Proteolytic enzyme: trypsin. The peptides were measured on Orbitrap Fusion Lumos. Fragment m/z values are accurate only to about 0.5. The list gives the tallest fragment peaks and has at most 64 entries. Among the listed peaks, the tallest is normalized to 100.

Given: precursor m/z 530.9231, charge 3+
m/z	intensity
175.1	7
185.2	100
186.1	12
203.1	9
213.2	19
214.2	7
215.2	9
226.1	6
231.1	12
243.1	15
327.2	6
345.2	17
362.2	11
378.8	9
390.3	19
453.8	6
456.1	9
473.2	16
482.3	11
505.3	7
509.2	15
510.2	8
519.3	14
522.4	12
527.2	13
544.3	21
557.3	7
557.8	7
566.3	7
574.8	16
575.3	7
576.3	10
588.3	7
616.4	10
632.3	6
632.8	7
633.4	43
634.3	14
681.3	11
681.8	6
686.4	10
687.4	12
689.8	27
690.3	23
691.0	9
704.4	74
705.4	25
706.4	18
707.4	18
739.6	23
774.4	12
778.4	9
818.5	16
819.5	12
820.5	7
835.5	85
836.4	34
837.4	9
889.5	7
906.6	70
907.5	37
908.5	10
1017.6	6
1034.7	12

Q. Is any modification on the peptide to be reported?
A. No.

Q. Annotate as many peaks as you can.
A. 390.3 [y3], 519.3 [y4], 633.4 [y5], 704.4 [y6], 835.5 [y7], 906.6 [y8], 453.8 [y8 2+], 1034.7 [y9], 574.8 [y10 2+], 632.3 [y11 2+], 689.8 [y12 2+], 739.6 [y13 2+], 213.2 [b2], 557.3 [b5], 378.8 [b7 2+], 616.4 [y5-NH3], 686.4 [y6-H2O], 687.4 [y6-NH3], 818.5 [y7-NH3], 889.5 [y8-NH3], 1017.6 [y9-NH3], 185.2 [a2], 634.3 [y5 isotope], 705.4 [y6 isotope], 836.4 [y7 isotope], 907.5 [y8 isotope]

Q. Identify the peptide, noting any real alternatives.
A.
1) LVDDNQAMANESRK - confident, 99%

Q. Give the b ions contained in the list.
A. b2, b5 and b7.

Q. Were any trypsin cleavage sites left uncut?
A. Cleavage was missed after R13, for a total of 1.

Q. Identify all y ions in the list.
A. y3, y4, y5, y6, y7, y8, y9, y10, y11, y12 and y13.